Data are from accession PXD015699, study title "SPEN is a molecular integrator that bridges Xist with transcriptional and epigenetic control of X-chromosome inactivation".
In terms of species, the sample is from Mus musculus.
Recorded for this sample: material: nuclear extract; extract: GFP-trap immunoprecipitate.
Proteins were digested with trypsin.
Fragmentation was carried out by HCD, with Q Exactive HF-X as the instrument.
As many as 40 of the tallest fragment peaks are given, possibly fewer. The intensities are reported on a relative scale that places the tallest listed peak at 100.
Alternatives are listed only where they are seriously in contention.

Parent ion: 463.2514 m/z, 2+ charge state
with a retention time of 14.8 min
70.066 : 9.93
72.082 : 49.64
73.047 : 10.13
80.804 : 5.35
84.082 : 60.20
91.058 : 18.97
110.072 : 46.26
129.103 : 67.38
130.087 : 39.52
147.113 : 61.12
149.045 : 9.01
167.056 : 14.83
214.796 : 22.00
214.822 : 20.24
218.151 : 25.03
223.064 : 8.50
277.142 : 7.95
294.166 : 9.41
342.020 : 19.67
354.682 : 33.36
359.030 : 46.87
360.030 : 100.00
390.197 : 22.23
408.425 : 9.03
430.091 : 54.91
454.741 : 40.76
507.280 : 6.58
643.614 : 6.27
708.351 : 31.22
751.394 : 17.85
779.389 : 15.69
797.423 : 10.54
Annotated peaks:
147.113	y1 +K
218.151	y2 +A
294.166	b2 +HR
507.280	b4 +VN
708.351	b6 +SN
354.682	b6^2
779.389	b7 +A
390.197	b7^2
129.103	y1-18
130.087	y1-17
277.142	b2-17
751.394	a7
454.741	precursor-17^2
72.082	V immonium
84.082	K-17 immonium
110.072	H immonium
Peptide call: HRVNSNAK (95%)
Mods: none
Precursor mass error: -0.8 ppm
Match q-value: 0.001
From protein: Lysine-specific demethylase 4C (Kdm4c, Q8VCD7)
Precursor neutral mass: 924.488 Da
Order not fixed by the main ion series: H1-R2, V3-N4, S5-N6